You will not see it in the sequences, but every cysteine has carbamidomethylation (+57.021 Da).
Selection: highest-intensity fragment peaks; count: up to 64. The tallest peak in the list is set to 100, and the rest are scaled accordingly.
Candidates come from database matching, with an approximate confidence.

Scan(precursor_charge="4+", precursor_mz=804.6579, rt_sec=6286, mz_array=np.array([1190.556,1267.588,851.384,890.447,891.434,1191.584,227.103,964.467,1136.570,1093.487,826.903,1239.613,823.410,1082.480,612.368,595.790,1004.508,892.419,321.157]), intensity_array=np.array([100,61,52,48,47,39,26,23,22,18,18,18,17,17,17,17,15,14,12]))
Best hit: SFDGRGNYTLGVKEQLIFPEINFDNVDK - possible
Peak assignments:
internal-PE	227.103
y10++	595.790
b15++	826.903
y7+	851.384
y8+	964.467
b18-H2O++	1004.508
b10-H2O+	1093.487
y10+	1190.556
b12+	1267.588

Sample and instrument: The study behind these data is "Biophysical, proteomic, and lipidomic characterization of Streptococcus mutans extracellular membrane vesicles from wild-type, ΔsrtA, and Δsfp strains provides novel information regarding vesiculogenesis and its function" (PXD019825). Sample from Streptococcus mutans serotype C. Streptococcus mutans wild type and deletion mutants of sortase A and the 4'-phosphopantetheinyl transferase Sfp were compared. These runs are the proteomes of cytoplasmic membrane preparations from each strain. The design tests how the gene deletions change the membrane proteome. Proteins were subjected to digestion with trypsin. The instrument used was Q Exactive HF.